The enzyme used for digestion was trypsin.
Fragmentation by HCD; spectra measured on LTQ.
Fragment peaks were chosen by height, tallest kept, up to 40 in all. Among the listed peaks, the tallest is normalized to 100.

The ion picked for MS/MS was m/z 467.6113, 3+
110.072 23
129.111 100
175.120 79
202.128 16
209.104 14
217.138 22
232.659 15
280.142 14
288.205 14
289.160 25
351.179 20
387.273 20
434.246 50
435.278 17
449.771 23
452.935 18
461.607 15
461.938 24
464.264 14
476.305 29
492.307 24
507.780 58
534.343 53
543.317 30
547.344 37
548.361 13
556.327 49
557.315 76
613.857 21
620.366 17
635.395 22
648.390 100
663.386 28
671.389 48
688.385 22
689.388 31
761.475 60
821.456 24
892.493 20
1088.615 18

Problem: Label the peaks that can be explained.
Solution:
| m/z | ion |
|---|---|
| 175.120 | y1 |
| 288.205 | y2 |
| 387.273 | y3 |
| 434.246 | b8++ |
| 461.607 | precursor-H2O+++ |
| 461.938 | precursor-NH3+++ |
| 492.307 | b4-NH3 |
| 507.780 | b9++ |
| 534.343 | y4 |
| 557.315 | b10++ |
| 613.857 | b11++ |
| 620.366 | b6-NH3 |
| 663.386 | y5 |
| 821.456 | y7 |
| 892.493 | y8 |
| 1088.615 | y10 |

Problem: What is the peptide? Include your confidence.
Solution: RRPVAGTEFVIR (confidence 99%)

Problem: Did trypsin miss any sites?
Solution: 1, located after R1.

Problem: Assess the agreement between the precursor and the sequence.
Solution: With a calculated m/z of 467.6089, the error comes to +5.2 ppm.

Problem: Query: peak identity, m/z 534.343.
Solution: m/z 534.343 corresponds to y4, i.e. the last 4 residues (FVIR), charge 1+.

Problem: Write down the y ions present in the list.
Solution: y1, y2, y3, y4, y5, y7, y8 and y10.